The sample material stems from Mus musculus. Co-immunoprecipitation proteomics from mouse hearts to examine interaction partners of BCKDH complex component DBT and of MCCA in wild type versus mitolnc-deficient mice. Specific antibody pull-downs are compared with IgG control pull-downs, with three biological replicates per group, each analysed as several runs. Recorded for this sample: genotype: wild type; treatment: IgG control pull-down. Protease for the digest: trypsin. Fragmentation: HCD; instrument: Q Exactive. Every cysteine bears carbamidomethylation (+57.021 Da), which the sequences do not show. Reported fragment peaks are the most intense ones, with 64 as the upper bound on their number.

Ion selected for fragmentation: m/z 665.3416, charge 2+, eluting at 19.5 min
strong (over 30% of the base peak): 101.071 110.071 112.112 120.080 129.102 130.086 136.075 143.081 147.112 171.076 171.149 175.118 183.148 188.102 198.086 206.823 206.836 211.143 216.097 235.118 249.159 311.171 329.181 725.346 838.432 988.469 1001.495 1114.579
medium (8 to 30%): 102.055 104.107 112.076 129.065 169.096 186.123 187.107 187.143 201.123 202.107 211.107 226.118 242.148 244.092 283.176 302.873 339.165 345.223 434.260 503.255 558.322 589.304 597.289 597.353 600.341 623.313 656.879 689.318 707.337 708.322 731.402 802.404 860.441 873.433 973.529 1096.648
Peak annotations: [(147.112, "y1"), (434.260, "y4"), (597.289, "y5"), (725.346, "y6"), (838.432, "y7"), (1001.495, "y8"), (1114.579, "y9"), (216.097, "b2"), (329.181, "b3"), (129.102, "y1-H2O"), (130.086, "y1-NH3"), (707.337, "y6-H2O"), (708.322, "y6-NH3"), (198.086, "b2-H2O"), (311.171, "b3-H2O"), (188.102, "a2"), (101.071, "immonium Q"), (136.075, "immonium Y")]
Peptide: NTLYLQM(+31.99)SSLK (strong, 90%)
Mods: dioxidation on M7; Elemental formula: C57H96N14O20S; Error: +3.0 ppm; Share of listed intensity explained: 40%; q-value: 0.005; Observed mass: 1328.669 Da; Order not fixed by the main ion series: N1-T2, S8-L10